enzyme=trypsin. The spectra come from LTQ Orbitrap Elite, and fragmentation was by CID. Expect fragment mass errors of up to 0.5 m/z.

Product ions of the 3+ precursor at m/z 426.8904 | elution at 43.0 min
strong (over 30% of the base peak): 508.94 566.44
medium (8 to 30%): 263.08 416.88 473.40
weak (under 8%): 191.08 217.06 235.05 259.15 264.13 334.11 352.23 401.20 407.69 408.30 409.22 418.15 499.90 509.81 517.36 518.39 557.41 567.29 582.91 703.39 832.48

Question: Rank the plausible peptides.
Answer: FDAIEGELKEK (very strong)

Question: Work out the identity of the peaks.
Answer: a(2) = 235.05, b(2) = 263.08, b(3) = 334.11, y(6)^2 = 352.23, y(7)-18^2 = 407.69, y(7)^2 = 416.88, y(8)^2 = 473.40, y(9)^2 = 508.94, y(4) = 517.36, y(10)-18^2 = 557.41, y(10)^2 = 566.44, y(6) = 703.39, y(7) = 832.48

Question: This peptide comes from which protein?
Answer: Ion-translocating oxidoreductase complex subunit B (rnfB, A0AAX3GXE2), residues 287 to 297.

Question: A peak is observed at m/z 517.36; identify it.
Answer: The ion y(4) accounts for m/z 517.36: the last 4 residues (LKEK), charge 1+.

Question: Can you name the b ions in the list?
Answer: b2 and b3.

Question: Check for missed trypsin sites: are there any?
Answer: Missed after K9; count 1.